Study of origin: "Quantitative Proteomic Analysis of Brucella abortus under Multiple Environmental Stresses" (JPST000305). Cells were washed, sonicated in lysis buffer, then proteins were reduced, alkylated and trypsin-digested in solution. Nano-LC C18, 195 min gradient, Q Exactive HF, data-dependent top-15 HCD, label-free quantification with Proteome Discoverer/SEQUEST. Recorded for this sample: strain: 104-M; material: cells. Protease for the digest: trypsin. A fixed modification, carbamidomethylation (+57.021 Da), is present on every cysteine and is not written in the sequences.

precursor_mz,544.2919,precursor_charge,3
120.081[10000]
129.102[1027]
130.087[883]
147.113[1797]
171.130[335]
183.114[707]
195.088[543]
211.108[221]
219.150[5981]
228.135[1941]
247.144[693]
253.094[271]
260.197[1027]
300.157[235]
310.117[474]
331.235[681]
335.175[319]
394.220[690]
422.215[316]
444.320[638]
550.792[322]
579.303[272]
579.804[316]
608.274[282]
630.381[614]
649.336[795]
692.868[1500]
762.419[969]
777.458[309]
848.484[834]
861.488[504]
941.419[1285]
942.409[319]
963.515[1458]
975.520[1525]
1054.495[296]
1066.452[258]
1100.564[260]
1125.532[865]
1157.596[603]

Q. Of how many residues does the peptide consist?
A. Residues: 16.

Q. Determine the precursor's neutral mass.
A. Applying (m/z − 1.00728) × 3 yields 1629.854 Da.

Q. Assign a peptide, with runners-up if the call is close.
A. FVGAVGHDAFGELALK (99%)

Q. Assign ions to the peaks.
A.
120.08  F immonium
129.10  y(1)-H2O
130.09  y(1)-NH3
147.11  y(1)
195.09  GH internal
219.15  a(2)
228.14  VGA internal
247.14  b(2)
253.09  HD internal
260.20  y(2)
300.16  GEL internal
310.12  GHD internal
331.24  y(3)
444.32  y(4)
550.79  y(10)++
579.30  y(11)++
579.80  y(11)++ M+1
630.38  y(6)
692.87  y(14)++
777.46  y(7)
848.48  y(8)
963.52  y(9)
1100.56  y(10)
1157.60  y(11)

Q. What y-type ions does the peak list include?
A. y1, y2, y3, y4, y6, y7, y8, y9, y10, y11 and y14.

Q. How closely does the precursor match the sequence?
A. The mass error is +1.5 ppm, as the calculated m/z is 544.2911.

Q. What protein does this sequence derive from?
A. Ribokinase (rbsK, Q57A76), residues 63 to 78.

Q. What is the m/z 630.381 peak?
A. m/z 630.381 is due to y(6), that is, the last 6 residues (GELALK), charge 1+.